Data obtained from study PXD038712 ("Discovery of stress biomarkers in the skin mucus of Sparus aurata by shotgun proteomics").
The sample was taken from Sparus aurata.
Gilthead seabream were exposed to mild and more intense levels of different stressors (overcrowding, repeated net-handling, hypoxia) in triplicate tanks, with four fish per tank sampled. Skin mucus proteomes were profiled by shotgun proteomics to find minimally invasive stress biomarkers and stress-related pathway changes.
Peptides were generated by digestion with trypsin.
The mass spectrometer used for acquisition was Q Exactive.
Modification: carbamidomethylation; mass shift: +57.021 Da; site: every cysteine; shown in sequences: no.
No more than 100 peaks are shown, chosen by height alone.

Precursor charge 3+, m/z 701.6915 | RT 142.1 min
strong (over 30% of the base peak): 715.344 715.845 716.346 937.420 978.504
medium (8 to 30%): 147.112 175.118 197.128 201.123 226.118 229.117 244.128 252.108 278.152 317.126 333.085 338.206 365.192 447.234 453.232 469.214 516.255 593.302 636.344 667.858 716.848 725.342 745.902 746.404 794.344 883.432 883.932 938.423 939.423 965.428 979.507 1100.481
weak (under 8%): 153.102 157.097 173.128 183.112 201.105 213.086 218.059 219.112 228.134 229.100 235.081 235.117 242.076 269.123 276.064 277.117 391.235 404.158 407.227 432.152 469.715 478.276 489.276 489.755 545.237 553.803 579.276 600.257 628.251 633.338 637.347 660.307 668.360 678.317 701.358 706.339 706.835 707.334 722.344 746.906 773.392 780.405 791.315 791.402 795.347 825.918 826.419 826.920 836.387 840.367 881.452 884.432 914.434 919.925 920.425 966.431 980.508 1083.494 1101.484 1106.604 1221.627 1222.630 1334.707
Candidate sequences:
1) (-17.03)-QLLDCGVLDKPTFNQLMK (almost certain, 99%)
Chemical formula: C93H151N23O28S2 | Calculated mass: 2102.0540 Da | Backbone bonds with an ion: 13 of 17 | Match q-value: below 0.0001 | Protein match: Desmoplakin b (LOC115591463, A0A671W225) | Species: Sparus aurata | Observed mass: 2102.053 Da
Fragment assignments: 147.112 y1, 197.128 a2, 278.152 y2, 317.126 internal CGV, 333.085 internal DCG, 338.206 b3, 391.235 y3, 432.152 internal DCGV, 453.232 b4, 489.755 y8^2+, 553.803 y9^2+, 633.338 y5, 667.858 y11^2+, 668.360 y11^2+ iso1, 701.358 internal PTFNQL, 745.902 y13^2+, 746.404 y13^2+ iso1, 746.906 y13^2+ iso2, 780.405 y6, 825.918 y14^2+, 826.419 y14^2+ iso1, 826.920 y14^2+ iso2, 881.452 y7, 883.432 y15^2+, 883.932 y15^2+ iso1, 884.432 y15^2+ iso2, 978.504 y8, 979.507 y8 iso1, 980.508 y8 iso2, 1106.604 y9, 1221.627 y10, 1222.630 y10 iso1, 1334.707 y11
Apparently also in the isolation window: NGPMGVAFEVYPDFMHYK [z=3] - 269.123 b3, 447.234 y3, 725.342 y5, 840.367 y6, 937.420 y7, 1100.481 y8